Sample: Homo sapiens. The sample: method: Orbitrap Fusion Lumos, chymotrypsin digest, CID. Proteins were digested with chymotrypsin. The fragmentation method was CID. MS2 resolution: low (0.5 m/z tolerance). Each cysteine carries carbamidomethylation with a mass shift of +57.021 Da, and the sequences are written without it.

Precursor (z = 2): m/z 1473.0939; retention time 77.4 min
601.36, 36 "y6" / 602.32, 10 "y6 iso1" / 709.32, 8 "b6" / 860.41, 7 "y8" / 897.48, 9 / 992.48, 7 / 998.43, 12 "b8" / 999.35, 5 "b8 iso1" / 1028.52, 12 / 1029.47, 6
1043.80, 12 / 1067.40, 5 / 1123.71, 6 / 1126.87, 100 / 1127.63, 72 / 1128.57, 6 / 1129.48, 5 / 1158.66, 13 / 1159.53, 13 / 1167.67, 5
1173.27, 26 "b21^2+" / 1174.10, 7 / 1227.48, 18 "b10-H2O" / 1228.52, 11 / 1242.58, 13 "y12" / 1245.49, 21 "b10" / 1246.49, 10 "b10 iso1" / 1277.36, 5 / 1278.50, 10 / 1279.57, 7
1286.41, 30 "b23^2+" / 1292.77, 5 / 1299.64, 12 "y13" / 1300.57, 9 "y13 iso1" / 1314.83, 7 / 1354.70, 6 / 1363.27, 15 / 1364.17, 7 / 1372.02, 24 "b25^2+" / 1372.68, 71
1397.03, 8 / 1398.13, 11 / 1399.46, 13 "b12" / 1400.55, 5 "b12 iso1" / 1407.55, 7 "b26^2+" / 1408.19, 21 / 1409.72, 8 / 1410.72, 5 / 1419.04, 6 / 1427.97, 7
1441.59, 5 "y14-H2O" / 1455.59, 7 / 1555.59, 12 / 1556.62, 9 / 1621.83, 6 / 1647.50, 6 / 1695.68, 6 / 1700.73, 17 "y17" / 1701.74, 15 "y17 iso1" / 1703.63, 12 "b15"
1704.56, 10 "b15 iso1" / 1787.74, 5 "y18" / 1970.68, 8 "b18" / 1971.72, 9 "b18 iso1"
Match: RGDGWHCECSPGSCGPGLDCVPEGDAL, 0.99
Chemical formula: C118H177N37O44S4
Calculated mass: 2944.1633 Da
Precursor error: +3.4 ppm
Share of listed intensity explained: 40%
Bonds covered: 13 of 26
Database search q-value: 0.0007
Protein match: Uromodulin (UMOD, P07911)
Neutral mass: 2944.173 Da
Residues whose order the peaks leave open: R1-H6, C7-E8, P11-G12, S13-C14, P16-L18, C20-V21, P22-E23, G24-D25